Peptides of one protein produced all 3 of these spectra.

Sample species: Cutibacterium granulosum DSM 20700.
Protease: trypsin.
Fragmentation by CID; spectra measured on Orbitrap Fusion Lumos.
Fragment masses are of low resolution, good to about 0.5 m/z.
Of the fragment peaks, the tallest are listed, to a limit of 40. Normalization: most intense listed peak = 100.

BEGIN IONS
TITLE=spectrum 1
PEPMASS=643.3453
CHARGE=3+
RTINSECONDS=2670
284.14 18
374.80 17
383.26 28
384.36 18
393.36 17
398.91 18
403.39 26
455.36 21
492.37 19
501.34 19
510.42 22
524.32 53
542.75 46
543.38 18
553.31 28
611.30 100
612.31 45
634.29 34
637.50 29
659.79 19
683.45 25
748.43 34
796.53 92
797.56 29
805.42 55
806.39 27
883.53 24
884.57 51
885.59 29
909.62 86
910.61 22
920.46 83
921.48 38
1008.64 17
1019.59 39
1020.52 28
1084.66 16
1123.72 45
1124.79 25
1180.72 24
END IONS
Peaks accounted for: 393.36 = y3, 524.32 = y4, 611.30 = y5, 748.43 = y6, 374.80 = y6^2, 805.42 = y7, 403.39 = y7^2, 920.46 = y8, 1019.59 = y9, 510.42 = y9^2, 683.45 = b6, 796.53 = b7, 398.91 = b7^2, 909.62 = b8, 455.36 = b8^2, 1008.64 = b9, 1123.72 = b10, 1180.72 = b11, 659.79 = b12^2, 501.34 = y9-18^2, 553.31 = b5-17 or b10-18^2, 637.50 = precursor-18^3, 612.31 = y5 M+1, 797.56 = b7 M+1, 806.39 = y7 M+1, 910.61 = b8 M+1, 921.48 = y8 M+1, 1020.52 = y9 M+1, 1124.79 = b10 M+1
Shortlist: {"SQRPTLLIVDGHSMAFR": "99%"}

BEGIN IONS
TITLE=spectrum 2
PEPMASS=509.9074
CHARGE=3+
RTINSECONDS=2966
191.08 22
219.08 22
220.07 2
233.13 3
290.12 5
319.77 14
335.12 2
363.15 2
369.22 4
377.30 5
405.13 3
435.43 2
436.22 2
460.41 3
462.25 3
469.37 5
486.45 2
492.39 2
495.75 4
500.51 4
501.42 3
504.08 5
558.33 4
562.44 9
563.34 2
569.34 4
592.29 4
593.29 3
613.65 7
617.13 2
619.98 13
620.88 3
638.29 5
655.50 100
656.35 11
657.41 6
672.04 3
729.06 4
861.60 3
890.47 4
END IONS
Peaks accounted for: 638.29 = y5, 319.77 = y5^2, 469.37 = y8^2, 562.44 = y9^2, 619.98 = y10^2, 655.50 = y11^2, 729.06 = y12^2, 219.08 = b2, 290.12 = b3, 405.13 = b4, 890.47 = b8, 191.08 = a2
Shortlist: {"AFADWLADPHC(cam)PK": "99%"}

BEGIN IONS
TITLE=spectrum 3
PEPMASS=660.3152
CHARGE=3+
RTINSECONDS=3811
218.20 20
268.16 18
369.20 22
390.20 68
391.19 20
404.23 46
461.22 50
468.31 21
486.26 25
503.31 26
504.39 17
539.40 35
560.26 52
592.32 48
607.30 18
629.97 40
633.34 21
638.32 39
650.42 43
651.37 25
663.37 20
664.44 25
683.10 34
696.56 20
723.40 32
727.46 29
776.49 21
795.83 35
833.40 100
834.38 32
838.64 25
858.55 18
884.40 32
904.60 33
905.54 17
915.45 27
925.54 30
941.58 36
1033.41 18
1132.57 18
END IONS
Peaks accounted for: 390.20 = y3, 503.31 = y4, 560.26 = y5, 723.40 = y6, 925.54 = y8, 629.97 = y11^2, 650.42 = b6, 884.40 = b8, 941.58 = b9, 795.83 = b15^2, 486.26 = y4-17, 633.34 = b6-17, 838.64 = y7 or b16^2, 391.19 = y3 M+1
Shortlist: {"AMNYGLAYGLSDYGLSQR": "99%"}

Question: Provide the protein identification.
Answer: DNA polymerase I (polA, U1FAR7).

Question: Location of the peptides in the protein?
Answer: SQRPTLLIVDGHSMAFR (2-18), AFADWLADPHCPK (370-382), AMNYGLAYGLSDYGLSQR (719-736).

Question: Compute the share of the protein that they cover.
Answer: 48 of its 889 residues (5%).